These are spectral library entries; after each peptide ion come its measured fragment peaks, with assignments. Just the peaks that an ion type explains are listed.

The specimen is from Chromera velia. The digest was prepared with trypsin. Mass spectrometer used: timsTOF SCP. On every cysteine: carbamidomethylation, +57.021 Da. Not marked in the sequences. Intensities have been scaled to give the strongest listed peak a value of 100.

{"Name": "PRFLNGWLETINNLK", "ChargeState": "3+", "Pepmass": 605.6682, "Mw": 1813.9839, "ms2": [[244.107, 16, "internal GW"], [334.678, 14, "b6-NH3²⁺"], [374.238, 13, "y3"], [427.225, 13, "b7-H2O²⁺"], [427.719, 40, "b7-NH3²⁺"], [436.232, 94, "b7²⁺"], [463.764, 12, "y8-H2O²⁺"], [471.254, 11, "y4-NH3"], [472.773, 15, "y8²⁺"], [483.772, 11, "b8-H2O²⁺"], [486.317, 10, "a4"], [488.280, 72, "y4"], [492.774, 39, "b8²⁺"], [514.310, 12, "b4"], [557.299, 24, "b9²⁺"], [557.797, 33, "b9²⁺+i"], [565.816, 9, "y9²⁺"], [594.325, 9, "y10²⁺"], [598.816, 12, "b10-H2O²⁺"], [599.661, 9, "precursor-H2O³⁺"], [601.366, 47, "y5"], [628.361, 17, "b5"], [685.378, 86, "b6"], [702.414, 100, "y6"], [813.450, 11, "y7-H2O"], [831.457, 94, "y7"], [871.459, 38, "b7"], [944.542, 11, "y8"]]}
Match confidence: near certain

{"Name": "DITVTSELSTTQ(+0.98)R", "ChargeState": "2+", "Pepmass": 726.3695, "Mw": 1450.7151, "ms2": [[201.123, 14, "a2"], [302.170, 25, "a3"], [304.158, 13, "y2"], [312.157, 70, "b3-H2O"], [330.163, 74, "b3"], [405.206, 20, "y3"], [411.220, 100, "b4-H2O"], [506.255, 22, "y4"], [512.267, 29, "b5-H2O"], [530.278, 56, "b5"], [593.288, 91, "y5"], [612.310, 32, "y11²⁺"], [706.374, 42, "y6"], [717.860, 14, "precursor-NH3²⁺"], [922.454, 29, "y8"], [1023.511, 12, "y9"]]}
Match confidence: very likely

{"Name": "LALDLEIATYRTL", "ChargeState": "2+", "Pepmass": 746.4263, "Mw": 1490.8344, "ms2": [[298.215, 26, "b3"], [356.219, 48, "internal LEI"], [389.246, 47, "y3"], [413.240, 100, "b4"], [421.217, 19, "internal TYR"], [526.325, 40, "b5"], [534.311, 17, "y4-H2O"], [552.313, 23, "y4"], [636.325, 17, "y5-NH3"], [653.364, 44, "y5"], [655.365, 39, "b6"], [724.398, 90, "y6"], [737.428, 22, "precursor-H2O²⁺"], [837.482, 49, "y7"], [839.482, 21, "b8"], [966.533, 18, "y8"]]}
Match confidence: near certain

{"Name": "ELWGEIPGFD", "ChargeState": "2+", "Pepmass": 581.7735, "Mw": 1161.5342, "ms2": [[243.131, 5, "b2"], [281.112, 24, "y2"], [302.148, 11, "internal PGF"], [338.137, 10, "y3"], [373.149, 20, "internal WGE"], [411.205, 11, "b3-H2O"], [417.177, 12, "y4-H2O"], [429.211, 5, "b3"], [435.186, 100, "y4"], [468.223, 16, "b4-H2O"], [486.235, 24, "b4"], [548.274, 12, "y5"], [597.266, 26, "b5-H2O"], [615.277, 30, "b5"], [728.355, 12, "b6"]]}
Match confidence: near certain